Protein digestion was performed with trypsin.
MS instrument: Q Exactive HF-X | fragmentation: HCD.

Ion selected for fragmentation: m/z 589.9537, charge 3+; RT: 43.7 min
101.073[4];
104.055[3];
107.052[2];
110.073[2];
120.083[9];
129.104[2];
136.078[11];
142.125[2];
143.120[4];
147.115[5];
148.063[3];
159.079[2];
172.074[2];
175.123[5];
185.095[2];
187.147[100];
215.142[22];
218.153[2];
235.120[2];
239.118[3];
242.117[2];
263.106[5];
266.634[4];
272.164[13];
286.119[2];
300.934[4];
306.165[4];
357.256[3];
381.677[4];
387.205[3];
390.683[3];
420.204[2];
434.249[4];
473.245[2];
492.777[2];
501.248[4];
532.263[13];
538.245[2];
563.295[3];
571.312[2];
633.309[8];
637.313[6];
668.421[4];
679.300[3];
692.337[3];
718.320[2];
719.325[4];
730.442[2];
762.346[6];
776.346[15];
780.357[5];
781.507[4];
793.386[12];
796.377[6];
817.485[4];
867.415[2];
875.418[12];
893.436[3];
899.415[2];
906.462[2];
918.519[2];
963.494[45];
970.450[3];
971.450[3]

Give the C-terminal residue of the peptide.
That is arginine (R).

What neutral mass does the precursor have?
1766.839 Da, from (m/z − 1.00728) × 3.

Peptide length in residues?
Number of residues: 16.

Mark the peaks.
[(175.123, "y1"), (387.205, "y3"), (501.248, "y4"), (719.325, "y6"), (776.346, "y7"), (875.418, "y8"), (235.120, "b2"), (306.165, "b3"), (420.204, "b4"), (679.300, "b6"), (780.357, "b7"), (390.683, "b7^2"), (893.436, "b8"), (762.346, "b7-H2O"), (381.677, "b7-H2O^2"), (101.073, "immonium Q"), (104.055, "immonium M"), (110.073, "immonium H")]

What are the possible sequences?
HPANMQTIVGSMNPDR (0.99)
Likely interfering peptide: THNQGVFDAYTPEMR (3+, m/z 589.28): b2 239.118, y4 532.263, b5 538.245, y5 633.309, b6 637.313, y6 796.377, y7 867.415, b8 899.415, b9 970.450